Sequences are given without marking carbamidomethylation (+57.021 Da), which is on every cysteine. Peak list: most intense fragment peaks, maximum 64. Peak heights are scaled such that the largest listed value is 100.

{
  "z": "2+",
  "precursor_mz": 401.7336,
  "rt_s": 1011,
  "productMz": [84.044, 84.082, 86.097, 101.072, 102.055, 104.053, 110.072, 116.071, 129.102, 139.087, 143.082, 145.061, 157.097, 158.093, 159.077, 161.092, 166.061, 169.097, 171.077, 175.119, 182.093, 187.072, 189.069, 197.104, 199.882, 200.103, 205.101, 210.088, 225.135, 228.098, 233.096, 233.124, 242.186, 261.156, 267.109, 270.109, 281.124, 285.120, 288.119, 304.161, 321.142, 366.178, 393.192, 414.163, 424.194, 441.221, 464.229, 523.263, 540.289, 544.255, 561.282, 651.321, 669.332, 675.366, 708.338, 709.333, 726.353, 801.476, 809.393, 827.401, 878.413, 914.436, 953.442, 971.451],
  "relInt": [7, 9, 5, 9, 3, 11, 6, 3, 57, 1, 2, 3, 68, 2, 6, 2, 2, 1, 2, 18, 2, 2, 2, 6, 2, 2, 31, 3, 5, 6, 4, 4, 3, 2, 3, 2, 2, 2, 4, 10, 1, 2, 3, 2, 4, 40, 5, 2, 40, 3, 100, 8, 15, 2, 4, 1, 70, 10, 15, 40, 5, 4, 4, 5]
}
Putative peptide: LKPASMR
How sure: 90%
Intensity explained: 23%; Bonds covered: 4 of 6; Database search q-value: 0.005; Order not shown by the fragments: L1-K2, S5-M6
Peaks accounted for: 84.082 imm K-NH3 | 86.097 imm L/I | 104.053 imm M | 158.093 y1-NH3+ | 175.119 y1+ | 242.186 b2+ | 393.192 y3+ | 464.229 y4+ | 544.255 y5-NH3+ | 561.282 y5+
Probably co-isolated: TMGSTGEVHER, charge 3, m/z 401.85; its peaks: 233.096 b2+ | 304.161 y2+ | 441.221 y3+ | 540.289 y4+ | 669.332 y5+ | 726.353 y6+ | 827.401 y7+ | 914.436 y8+ | 971.451 y9+

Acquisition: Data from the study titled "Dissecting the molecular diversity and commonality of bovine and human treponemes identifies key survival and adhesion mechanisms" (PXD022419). The sample: organism: Treponema phagedenis; material: cell pellet. Enzyme used for proteolysis: trypsin. The instrument in this experiment was Q Exactive.